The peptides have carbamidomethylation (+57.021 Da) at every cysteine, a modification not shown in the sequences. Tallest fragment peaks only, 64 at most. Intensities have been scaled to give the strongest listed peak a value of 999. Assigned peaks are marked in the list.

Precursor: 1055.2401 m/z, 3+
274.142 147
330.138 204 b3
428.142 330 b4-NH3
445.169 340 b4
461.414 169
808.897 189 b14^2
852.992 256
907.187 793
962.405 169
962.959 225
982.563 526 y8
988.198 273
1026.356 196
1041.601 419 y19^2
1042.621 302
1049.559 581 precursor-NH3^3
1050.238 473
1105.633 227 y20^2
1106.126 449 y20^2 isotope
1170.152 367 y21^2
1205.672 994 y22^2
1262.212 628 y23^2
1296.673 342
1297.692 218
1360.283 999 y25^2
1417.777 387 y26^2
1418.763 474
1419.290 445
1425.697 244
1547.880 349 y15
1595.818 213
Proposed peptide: NSQDPVLAEQHQLRPGVGLAAPQININKR
Match confidence: 90%
Modifications: none | Elemental formula: C136H227N45O42 | Calculated monoisotopic mass: 3162.7010 Da | Precursor error: -0.8 ppm | Cleavages seen: 9 of 28 | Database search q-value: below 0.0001 | Taxon: Bacillus atrophaeus | Precursor neutral mass: 3162.698 Da | Order taken from the database: N1-Q3, P5-V6, H11-R14, P15-A21, P22-R29

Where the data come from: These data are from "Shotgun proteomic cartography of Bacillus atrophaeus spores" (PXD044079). Source species: Bacillus atrophaeus ATCC 9372. Protein digestion was performed with trypsin. Analysis was carried out on Q Exactive HF.